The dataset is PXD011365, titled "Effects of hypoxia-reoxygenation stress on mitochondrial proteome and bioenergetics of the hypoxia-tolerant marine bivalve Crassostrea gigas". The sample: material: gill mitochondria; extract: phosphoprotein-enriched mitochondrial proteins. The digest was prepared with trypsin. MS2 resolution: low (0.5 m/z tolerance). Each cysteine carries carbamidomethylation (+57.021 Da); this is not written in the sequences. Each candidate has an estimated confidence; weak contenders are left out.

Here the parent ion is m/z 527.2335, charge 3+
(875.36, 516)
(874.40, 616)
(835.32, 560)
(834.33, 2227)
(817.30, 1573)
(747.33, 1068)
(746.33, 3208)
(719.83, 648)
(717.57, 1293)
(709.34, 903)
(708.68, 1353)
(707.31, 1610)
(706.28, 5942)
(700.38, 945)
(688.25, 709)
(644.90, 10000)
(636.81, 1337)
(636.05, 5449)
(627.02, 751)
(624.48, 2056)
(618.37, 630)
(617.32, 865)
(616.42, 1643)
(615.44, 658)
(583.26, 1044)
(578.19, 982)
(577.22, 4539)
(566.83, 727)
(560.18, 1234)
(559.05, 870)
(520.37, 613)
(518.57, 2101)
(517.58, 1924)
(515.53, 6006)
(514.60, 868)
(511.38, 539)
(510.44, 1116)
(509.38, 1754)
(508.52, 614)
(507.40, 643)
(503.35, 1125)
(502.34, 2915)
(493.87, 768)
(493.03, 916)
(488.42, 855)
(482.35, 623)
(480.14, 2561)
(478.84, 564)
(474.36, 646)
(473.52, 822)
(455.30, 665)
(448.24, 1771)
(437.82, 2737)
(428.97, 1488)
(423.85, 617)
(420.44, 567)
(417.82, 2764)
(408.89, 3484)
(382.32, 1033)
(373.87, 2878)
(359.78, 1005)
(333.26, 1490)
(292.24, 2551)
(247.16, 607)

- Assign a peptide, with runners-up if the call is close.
  YKGPGGGEQEEDGEK
Match confidence: almost certain

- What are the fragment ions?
  y3 (333.26); y4 (448.24); y5 (577.22); y6 (706.28); y7 (834.33); y7²⁺ (417.82); y8²⁺ (482.35); y12²⁺ (616.42); y13²⁺ (644.90); b2 (292.24); b8 (746.33); b8²⁺ (373.87); b9 (874.40); b9²⁺ (437.82); b11²⁺ (566.83); b12²⁺ (624.48); b14²⁺ (717.57); y6-H2O (688.25); y7-NH3 (817.30); y7-H2O²⁺ (408.89); b6 or y5-NH3 (560.18); y5 13C (578.19); y6 13C (707.31); b8 13C (747.33); y7 13C (835.32)

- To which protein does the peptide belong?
  EF-hand domain-containing protein (A0A8W8IG65), residues 574 to 588 (shared; other genes: 3).

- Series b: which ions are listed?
  b2, b8, b9, b11, b12 and b14.